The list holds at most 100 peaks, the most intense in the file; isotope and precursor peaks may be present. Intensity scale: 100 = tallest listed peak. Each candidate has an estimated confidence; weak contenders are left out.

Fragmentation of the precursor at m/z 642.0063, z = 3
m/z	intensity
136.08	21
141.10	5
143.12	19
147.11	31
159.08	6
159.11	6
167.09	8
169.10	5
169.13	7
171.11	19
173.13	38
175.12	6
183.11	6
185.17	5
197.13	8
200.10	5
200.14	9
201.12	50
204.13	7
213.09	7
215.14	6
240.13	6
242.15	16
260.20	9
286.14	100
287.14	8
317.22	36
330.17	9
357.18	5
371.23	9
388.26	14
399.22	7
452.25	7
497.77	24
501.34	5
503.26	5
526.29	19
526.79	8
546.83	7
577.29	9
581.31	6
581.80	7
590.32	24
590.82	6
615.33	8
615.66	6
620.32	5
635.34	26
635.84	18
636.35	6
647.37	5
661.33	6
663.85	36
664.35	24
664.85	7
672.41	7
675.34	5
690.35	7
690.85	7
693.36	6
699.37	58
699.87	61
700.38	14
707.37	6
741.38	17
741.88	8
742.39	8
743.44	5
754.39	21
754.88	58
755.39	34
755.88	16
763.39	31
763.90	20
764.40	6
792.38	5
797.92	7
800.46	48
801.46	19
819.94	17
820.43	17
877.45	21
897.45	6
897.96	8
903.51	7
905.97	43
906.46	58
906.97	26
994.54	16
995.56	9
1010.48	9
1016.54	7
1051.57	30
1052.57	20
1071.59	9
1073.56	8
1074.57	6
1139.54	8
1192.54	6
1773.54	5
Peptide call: IGDLQAFQGHGAGNLAGLKG [0.90]; IGDLQAFQGHGAGNLGALKG [0.10]
Two adjacent residues could be the other way round.
Precursor error: +0.4 ppm
Share of listed intensity explained: 64%
Cleavages seen: 13 of 19
Species: Homo sapiens
Observed mass: 1922.997 Da
Peak annotations under the best match: 143.12 a2, 159.11 y3++, 171.11 b2, 200.10 internal-QA, 204.13 y2, 242.15 internal-LQ, 286.14 b3, 287.14 b3 isotope, 317.22 y3, 357.18 internal-DLQ, 371.23 a4, 399.22 b4, 497.77 y11++, 526.29 y12++, 526.79 y12++ isotope, 581.80 y13-NH3++, 590.32 y13++, 590.82 y13++ isotope, 663.85 y14++, 664.35 y14++ isotope, 664.85 y14++ 2nd isotope, 672.41 y7, 690.85 y15-NH3++, 699.37 y15++, 699.87 y15++ isotope, 700.38 y15++ 2nd isotope, 754.88 y16-NH3++, 755.39 y16-NH3++ isotope, 755.88 y16-NH3++ 2nd isotope, 763.39 y16++, 763.90 y16++ isotope, 764.40 y16++ 2nd isotope, 800.46 y9, 801.46 y9 isotope, 819.94 y17++, 820.43 y17++ isotope, 877.45 y18++, 897.45 y19-NH3++, 897.96 y19-NH3++ isotope, 905.97 y19++, 906.46 y19++ isotope, 906.97 y19++ 2nd isotope, 994.54 y11, 1051.57 y12

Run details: Sample source (organism): Homo sapiens. The study asks which proteins human primary monocyte-derived macrophages secrete in extracellular vesicles during influenza A virus infection. Vesicles were isolated from macrophage culture supernatants and analysed by LC-MS/MS. Sample details: material: extracellular vesicles from monocyte-derived macrophages. Fragment ions were generated by HCD.